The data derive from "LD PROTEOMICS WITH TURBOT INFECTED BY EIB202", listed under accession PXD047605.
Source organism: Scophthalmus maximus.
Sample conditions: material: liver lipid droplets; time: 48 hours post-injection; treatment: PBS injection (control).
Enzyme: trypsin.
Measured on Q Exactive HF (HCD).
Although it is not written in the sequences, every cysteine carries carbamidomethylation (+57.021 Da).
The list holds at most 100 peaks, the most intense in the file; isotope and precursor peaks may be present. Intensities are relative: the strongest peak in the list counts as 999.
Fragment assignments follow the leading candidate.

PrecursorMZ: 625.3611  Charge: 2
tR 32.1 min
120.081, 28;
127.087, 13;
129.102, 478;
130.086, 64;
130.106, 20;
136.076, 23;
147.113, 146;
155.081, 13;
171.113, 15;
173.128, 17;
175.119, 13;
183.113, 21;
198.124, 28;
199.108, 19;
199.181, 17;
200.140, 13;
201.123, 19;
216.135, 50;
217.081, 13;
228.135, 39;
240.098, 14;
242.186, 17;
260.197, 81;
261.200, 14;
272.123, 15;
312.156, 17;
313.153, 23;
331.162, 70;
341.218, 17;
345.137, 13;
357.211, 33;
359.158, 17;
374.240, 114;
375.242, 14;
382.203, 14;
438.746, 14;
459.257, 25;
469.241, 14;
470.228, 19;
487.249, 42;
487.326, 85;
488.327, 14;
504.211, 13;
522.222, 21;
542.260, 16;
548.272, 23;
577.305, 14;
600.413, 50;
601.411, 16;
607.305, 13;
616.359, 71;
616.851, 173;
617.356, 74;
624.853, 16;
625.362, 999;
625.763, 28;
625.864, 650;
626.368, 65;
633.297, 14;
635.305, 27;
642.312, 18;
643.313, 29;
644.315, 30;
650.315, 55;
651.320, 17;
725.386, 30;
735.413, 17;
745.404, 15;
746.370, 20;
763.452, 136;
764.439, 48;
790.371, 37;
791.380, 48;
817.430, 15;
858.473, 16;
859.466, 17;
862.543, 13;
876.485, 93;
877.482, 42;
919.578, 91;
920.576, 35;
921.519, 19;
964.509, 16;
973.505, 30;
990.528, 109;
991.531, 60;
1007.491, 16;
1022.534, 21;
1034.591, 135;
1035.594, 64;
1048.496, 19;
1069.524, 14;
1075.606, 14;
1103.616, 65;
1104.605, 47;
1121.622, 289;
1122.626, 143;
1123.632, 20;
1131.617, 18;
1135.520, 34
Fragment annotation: 129.10 [y1-H2O+]; 130.09 [y1-NH3+]; 130.11 [y1-H2O+ M+1]; 136.08 [Y immonium]; 147.11 [y1+]; 198.12 [b2-H2O+]; 199.11 [b2-NH3+]; 200.14 [internal IN-CO]; 216.14 [b2+]; 228.14 [internal IN]; 242.19 [y2-H2O+]; 260.20 [y2+]; 261.20 [y2+ M+1]; 272.12 [internal DGV]; 313.15 [b3-H2O+]; 331.16 [b3+]; 341.22 [internal IIN]; 357.21 [y3-NH3+]; 359.16 [internal SDGV]; 374.24 [y3+]; 375.24 [y3+ M+1]; 382.20 [b7++]; 438.75 [b8++]; 459.26 [a5+]; 469.24 [b5-H2O+]; 470.23 [b5-NH3+]; 487.25 [b5+]; 487.33 [y4+]; 488.33 [y4+ M+1]; 600.41 [y5+]; 616.36 [precursor-H2O++]; 616.85 [precursor-NH3++]; 617.36 [precursor-NH3++ M+1]; 625.36 [precursor++]; 625.86 [precursor++ M+1]; 626.37 [precursor++ M+2]; 650.32 [b6+]; 651.32 [b6+ M+1]; 746.37 [b7-NH3+]; 858.47 [b8-H2O+]; 859.47 [b8-NH3+]; 862.54 [y7+]; 876.49 [b8+]; 877.48 [b8+ M+1]; 973.51 [b9-NH3+]; 990.53 [b9+]; 991.53 [b9+ M+1]; 1034.59 [y9+]; 1035.59 [y9+ M+1]; 1103.62 [b10+]; 1104.61 [y10-NH3+]; 1121.62 [y10+]; 1122.63 [y10+ M+1]; 1123.63 [y10+ M+2]
ID: KSDGVYIINLK (confidence 99%)
Molecular formula: C57H96N14O17; Calculated mass: 1248.7078 Da; Intensity explained: 81%; Backbone bonds with an ion: 10 of 10